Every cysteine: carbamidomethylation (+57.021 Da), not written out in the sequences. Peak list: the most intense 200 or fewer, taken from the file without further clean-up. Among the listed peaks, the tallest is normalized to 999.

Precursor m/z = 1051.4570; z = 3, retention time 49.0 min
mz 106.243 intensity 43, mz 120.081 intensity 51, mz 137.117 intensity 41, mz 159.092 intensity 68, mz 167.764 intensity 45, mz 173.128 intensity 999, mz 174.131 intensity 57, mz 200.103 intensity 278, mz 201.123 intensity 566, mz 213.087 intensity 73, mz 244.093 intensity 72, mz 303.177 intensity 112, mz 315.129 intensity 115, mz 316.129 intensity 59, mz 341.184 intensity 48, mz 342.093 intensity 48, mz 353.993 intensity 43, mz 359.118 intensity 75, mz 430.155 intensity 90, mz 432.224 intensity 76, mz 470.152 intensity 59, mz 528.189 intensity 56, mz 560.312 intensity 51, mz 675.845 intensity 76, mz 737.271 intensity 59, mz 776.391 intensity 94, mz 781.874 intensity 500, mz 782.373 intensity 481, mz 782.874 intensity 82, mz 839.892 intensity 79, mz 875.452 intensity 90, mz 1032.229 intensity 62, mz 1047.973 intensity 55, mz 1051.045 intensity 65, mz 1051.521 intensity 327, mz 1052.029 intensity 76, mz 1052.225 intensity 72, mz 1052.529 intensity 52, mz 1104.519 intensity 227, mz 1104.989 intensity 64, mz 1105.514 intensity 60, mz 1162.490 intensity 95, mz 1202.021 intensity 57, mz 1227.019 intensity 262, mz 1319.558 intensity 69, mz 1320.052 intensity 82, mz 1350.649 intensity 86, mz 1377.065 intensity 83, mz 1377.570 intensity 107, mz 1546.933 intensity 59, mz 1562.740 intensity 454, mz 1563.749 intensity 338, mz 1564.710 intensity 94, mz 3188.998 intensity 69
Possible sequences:
1) SIAQDDAGADDWETDPDFVNDVSEKEQR (good)
PTMs: none
Molecular formula: C131H194N36O55
Monoisotopic mass: 3151.3490 Da
Precursor mass error: +0.0 ppm
Intensity explained: 76%
Backbone bonds with an ion: 13 of 27
Precursor neutral mass: 3151.349 Da
Stretches of unproven order: S1-I2, A3-Q4, D6-A9, D11-D15, P16-D17, F18-V19, N20-D21, S23-E24, Q27-R28
Explained peaks:
120.081,imm F
159.092,imm W
173.128,a(2)
174.131,a(2) isotope
200.103,internal-AQ
201.123,b(2)
213.087,internal-DP
244.093,internal-QD
303.177,y(2)
315.129,internal-AQD
316.129,internal-WE
359.118,internal-QDD
430.155,internal-AQDD
432.224,y(3)
560.312,y(4)
675.845,y(11)(2+)
776.391,y(6)
781.874,y(13)(2+)
782.373,y(13)(2+) isotope
782.874,y(13)(2+) 2nd isotope
875.452,y(7)
1104.519,y(9)
1104.989,y(18)(2+)
1105.514,y(9) isotope
1162.490,y(19)(2+)
1319.558,y(23)(2+)
1320.052,y(23)(2+) isotope
1350.649,y(11)
1377.065,y(24)(2+)
1377.570,y(24)(2+) isotope
1562.740,y(13)
1563.749,y(13) isotope

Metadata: The analysed material came from Homo sapiens. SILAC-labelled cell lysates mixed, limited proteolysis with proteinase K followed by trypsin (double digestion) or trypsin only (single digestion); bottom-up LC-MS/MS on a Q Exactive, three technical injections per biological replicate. The fragments were produced by HCD.